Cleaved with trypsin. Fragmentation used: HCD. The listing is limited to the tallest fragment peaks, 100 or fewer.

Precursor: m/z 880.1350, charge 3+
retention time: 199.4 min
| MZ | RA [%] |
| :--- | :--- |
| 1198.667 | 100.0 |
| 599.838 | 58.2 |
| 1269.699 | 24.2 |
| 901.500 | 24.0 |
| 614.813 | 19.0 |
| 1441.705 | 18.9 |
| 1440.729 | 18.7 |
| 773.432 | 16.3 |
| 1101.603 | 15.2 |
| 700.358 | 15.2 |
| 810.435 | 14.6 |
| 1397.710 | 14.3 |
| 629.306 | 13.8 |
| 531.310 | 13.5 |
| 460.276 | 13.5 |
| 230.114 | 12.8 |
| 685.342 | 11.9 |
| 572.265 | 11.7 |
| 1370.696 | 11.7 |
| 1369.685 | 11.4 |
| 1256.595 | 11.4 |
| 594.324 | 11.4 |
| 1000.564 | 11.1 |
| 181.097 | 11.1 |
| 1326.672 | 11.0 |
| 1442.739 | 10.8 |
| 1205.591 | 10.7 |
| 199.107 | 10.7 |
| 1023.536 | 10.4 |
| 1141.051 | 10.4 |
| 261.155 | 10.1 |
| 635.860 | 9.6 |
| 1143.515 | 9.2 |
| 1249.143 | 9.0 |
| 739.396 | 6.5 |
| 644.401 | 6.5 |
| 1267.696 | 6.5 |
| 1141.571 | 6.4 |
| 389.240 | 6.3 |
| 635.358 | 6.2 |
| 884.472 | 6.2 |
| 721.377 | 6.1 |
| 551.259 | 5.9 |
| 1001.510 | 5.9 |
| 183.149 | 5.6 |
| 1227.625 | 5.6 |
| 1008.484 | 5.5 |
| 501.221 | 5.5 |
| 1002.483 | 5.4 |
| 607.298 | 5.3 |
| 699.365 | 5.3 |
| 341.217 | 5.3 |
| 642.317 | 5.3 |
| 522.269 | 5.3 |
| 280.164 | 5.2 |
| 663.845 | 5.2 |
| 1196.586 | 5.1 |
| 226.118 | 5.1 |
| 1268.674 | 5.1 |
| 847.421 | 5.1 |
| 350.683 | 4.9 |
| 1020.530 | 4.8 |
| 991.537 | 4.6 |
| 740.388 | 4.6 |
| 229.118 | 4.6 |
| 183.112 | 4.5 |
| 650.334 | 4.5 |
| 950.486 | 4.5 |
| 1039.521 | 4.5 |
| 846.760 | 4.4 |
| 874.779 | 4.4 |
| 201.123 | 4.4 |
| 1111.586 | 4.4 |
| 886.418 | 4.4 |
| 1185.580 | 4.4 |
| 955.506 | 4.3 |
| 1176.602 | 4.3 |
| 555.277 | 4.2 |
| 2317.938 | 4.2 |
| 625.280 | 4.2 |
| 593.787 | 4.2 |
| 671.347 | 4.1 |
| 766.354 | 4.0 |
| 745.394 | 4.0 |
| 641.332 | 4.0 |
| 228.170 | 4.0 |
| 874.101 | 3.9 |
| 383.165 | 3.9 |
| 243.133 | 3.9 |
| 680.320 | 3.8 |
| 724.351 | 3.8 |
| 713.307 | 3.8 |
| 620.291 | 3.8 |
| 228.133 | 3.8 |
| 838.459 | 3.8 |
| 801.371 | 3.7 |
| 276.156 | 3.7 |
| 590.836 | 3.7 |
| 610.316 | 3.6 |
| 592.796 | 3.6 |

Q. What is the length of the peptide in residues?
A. Number of residues: 26.

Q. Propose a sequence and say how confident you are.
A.
* (carb)-AAGGGSYKGHVDILAPTVQELAALEK (prob. 0.95)
* AAGGGSYK(carb)GHVDILAPTVQELAALEK (prob. 0.05)

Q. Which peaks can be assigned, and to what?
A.
181.097: int PT-18
183.112: int TV-18
199.107: int PT
201.123: int TV
228.133: int VQ
229.118: int DI
243.133: int EL
276.156: y2
389.240: y3
460.276: y4
531.310: y5
555.277: int PTVQE
572.265: b12^2
590.836: y11-18^2
599.838: y11^2
620.291: b13-17^2
635.358: y12^2
635.860: y12^2 13C
644.401: y6
685.342: b14^2
773.432: y7
884.472: y8-17
901.500: y8
1000.564: y9
1101.603: y10
1143.515: b12
1198.667: y11
1256.595: b13
1269.699: y12
1369.685: b14
1370.696: b14 13C
1440.729: b15